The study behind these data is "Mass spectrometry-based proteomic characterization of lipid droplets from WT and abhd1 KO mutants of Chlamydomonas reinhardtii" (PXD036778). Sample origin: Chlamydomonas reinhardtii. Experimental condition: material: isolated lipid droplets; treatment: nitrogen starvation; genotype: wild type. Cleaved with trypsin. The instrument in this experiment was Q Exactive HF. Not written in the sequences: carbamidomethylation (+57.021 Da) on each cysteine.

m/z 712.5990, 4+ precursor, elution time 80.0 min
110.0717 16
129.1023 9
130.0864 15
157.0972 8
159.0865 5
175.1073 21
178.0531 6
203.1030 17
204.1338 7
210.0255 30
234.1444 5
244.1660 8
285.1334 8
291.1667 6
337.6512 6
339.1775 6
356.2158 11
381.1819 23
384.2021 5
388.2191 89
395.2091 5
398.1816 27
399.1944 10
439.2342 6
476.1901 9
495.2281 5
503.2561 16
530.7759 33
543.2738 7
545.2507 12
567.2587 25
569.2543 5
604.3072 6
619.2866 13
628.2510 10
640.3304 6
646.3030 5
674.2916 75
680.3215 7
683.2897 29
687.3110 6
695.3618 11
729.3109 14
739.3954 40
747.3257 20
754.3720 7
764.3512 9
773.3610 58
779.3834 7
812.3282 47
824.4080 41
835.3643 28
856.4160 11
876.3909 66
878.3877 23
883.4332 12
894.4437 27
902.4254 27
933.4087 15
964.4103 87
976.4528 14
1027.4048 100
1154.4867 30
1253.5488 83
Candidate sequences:
1. (ac)-AAPVKAEDVHFVGAAAQQHNNFDPSGK - fairly high
Modifications: acetylation on the N-terminus
Calculated monoisotopic mass: 2846.3736 Da
Error: -2.4 ppm
Explained intensity: 30%
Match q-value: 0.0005
From protein: Uncharacterized protein (CHLRE_02g115850v5, A0A2K3E399)
Residues: 2-28
Order taken from the database: A1-D8, V9-H10, V12-H19, N21-D23, G26-K27
Peak assignments: H immonium = 110.0717, y1-H2O = 129.1023, y1-NH3 = 130.0864, a2 = 157.0972, y2 = 204.1338, y3 = 291.1667, internal VHF = 384.2021, y4 = 388.2191, b10++ = 530.7759, b11++ = 604.3072, internal PVKAED = 640.3304, b20+++ = 695.3618, y7-NH3 = 747.3257, y7 = 764.3512, b8 = 824.4080, y8 = 878.3877, y17++ = 894.4437, y11-H2O = 1253.5488